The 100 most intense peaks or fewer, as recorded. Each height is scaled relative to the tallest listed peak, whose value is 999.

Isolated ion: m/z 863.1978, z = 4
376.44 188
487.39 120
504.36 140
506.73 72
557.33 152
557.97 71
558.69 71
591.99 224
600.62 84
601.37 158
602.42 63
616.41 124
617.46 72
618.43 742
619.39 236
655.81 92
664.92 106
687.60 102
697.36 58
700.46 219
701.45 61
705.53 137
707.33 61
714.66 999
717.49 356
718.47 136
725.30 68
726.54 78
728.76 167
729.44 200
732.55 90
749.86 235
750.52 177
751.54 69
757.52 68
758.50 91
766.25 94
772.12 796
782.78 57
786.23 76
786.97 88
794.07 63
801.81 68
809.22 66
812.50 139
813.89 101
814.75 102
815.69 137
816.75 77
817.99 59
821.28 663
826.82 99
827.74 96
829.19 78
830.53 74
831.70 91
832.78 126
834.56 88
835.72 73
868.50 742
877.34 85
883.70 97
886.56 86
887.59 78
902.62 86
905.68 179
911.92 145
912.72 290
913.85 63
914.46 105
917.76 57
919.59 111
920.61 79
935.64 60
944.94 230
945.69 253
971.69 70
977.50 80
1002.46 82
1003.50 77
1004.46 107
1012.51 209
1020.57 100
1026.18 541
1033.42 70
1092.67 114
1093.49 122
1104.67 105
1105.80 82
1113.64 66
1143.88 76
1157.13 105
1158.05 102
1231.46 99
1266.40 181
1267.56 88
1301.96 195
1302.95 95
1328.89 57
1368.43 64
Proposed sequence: [+229.1629]-YC[+57.0215]ATSAETSQVAQAEK[+229.1629]EFAAMVNQK[+229.1629] (confidence 99%)
Mods: a TMT 6/10/11-plex tag on the N-terminus, carbamidomethylation on C2, a TMT 6/10/11-plex tag on K16 and a TMT 6/10/11-plex tag on K25
Molecular formula: C140[13C]12H244N35[15N]3O48S2
Share of listed intensity explained: 37%
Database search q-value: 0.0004
Measured neutral mass: 3448.762 Da
Order not shown by the fragments: Y1-T4, S5-E7, S9-V11, A14-K16, F18-A19
Identified fragments:
376.44 y_1
487.39 y_2-NH3
504.36 y_2
601.37 y_3-NH3
602.42 y_3-NH3 isotope
618.43 y_3
619.39 y_3 isotope
697.36 a_4
700.46 y_4-NH3
701.45 y_4-NH3 isotope
707.33 b_4-H2O
714.66 b_11++
717.49 y_4
718.47 y_4 isotope
725.30 b_4
749.86 b_12++
812.50 b_5 or y_10++
813.89 b_13++
830.53 y_5-H2O
912.72 y_12++
919.59 y_6
920.61 y_6 isotope
1012.51 b_7
1092.67 b_16++
1113.64 b_8
1157.13 b_17++
1266.40 b_19++
1301.96 b_20++

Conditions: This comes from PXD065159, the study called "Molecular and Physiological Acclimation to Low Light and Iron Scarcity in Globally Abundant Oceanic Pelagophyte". Sample species: Pelagomonas calceolata. Conditions of this sample: strain: CCMP1756; material: cells; medium: Aquil synthetic seawater; mixed conditions: iron replete, deplete and resupply at high and low light, day and night, plus pooled reference; fraction: 9. Proteins were cut into peptides with trypsin. The spectra come from LTQ Orbitrap Velos, and fragmentation was by CID. Fragment masses are of low resolution, good to about 0.5 m/z.